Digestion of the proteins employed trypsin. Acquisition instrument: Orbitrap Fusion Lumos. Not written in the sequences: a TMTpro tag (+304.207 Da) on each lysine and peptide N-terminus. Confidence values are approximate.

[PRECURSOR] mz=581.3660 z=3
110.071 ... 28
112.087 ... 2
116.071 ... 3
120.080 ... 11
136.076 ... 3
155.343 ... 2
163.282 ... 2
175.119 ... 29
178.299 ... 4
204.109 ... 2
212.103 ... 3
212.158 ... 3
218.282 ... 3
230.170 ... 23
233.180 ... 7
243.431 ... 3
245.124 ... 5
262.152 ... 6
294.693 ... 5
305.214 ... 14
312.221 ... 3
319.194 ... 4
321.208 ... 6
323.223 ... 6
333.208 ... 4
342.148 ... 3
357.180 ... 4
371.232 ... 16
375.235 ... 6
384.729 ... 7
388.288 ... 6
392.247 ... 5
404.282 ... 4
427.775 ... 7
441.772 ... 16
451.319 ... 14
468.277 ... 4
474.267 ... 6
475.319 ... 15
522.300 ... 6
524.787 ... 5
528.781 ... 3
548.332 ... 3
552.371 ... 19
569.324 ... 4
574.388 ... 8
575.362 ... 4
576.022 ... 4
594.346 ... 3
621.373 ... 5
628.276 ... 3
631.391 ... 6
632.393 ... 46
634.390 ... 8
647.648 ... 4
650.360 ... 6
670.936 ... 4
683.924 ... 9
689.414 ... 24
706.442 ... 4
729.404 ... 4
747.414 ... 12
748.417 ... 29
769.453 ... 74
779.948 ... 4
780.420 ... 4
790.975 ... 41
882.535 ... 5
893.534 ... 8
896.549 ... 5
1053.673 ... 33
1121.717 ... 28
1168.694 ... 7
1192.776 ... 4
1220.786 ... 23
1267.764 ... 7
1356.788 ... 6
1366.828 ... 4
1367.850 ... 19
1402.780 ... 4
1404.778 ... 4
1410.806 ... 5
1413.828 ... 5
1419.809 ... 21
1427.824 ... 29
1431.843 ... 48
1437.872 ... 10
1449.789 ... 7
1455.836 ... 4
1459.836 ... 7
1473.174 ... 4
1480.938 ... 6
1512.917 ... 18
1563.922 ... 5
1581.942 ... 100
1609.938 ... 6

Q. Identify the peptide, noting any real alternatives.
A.
#1 AVVDKVFLSR (99%)

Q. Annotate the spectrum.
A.
mz,ion
175.119,y1 +R
262.152,y2 +S
375.235,y3 +L
522.300,y4 +F
621.373,y5 +V
1053.673,y6 +K
1168.694,y7 +D
1267.764,y8 +V
634.390,y8²⁺
1366.828,y9 +V
683.924,y9²⁺
475.319,b2 +AV
574.388,b3 +V
689.414,b4 +D
1121.717,b5 +K
1220.786,b6 +V
1367.850,b7 +F
1480.938,b8 +L
245.124,y2-NH3
575.362,precursor-H2O³⁺
112.087,imm. R-NH3
120.080,imm. F
305.214,cleaved tag